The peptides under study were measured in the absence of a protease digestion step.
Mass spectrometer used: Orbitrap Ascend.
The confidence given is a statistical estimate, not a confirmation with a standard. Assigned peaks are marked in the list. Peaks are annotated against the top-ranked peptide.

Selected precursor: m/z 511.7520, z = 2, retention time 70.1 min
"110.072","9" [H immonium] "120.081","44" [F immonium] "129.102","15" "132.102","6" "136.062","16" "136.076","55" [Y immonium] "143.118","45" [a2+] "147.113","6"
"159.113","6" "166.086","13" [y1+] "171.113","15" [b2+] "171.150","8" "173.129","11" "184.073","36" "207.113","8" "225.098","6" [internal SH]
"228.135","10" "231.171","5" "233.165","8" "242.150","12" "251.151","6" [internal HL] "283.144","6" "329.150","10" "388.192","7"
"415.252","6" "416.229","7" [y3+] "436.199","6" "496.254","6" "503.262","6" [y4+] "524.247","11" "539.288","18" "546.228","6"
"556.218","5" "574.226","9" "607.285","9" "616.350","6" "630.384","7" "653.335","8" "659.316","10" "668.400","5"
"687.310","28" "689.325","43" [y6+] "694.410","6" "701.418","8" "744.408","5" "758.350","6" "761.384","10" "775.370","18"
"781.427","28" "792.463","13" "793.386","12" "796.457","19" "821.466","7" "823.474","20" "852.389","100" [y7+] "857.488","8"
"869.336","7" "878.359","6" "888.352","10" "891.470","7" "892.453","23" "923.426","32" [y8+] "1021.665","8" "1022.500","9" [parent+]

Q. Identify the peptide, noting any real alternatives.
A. VAYGESHLF
P(correct): 99%

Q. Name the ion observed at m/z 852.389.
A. m/z 852.389 is y7+: the last 7 residues (YGESHLF), charge 1+.

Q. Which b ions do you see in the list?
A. b2.